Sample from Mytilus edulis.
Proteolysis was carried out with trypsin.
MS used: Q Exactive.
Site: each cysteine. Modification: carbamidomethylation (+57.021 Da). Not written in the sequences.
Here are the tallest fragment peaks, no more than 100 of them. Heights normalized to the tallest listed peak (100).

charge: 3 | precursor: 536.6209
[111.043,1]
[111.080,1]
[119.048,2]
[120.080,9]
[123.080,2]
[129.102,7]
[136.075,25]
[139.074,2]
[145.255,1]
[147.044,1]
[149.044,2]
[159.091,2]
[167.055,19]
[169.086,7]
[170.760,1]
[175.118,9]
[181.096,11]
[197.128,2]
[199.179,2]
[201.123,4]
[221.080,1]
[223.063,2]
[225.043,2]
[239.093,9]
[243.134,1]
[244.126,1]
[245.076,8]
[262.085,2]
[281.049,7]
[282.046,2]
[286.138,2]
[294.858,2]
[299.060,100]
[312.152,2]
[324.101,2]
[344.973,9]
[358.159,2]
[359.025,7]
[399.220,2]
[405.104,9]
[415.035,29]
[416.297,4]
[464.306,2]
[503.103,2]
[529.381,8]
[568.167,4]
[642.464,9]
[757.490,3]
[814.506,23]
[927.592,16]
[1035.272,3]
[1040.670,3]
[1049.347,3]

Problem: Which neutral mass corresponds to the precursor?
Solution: Applying (m/z − 1.00728) × 3 yields 1606.841 Da.

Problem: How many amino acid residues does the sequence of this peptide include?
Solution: Its length is 13 residues.

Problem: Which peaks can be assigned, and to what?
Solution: y1 +R (175.118), y3 +LK (416.297), y4 +L (529.381), y5 +L (642.464), y6 +D (757.490), y7 +G (814.506), y8 +L (927.592), y8++ (464.306), y9 +I (1040.670), b2 +YC (324.101), b4 +ED (568.167), internal LGD (286.138), internal EDI (358.159), internal DILG (399.220), internal CED (405.104), immonium Y (136.075)

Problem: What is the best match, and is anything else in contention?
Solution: YCEDILGDLLLKR
Probability: 99%
Next best: n/a

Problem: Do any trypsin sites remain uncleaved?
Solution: 1, after K12.

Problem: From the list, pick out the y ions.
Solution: y1, y3, y4, y5, y6, y7, y8 and y9.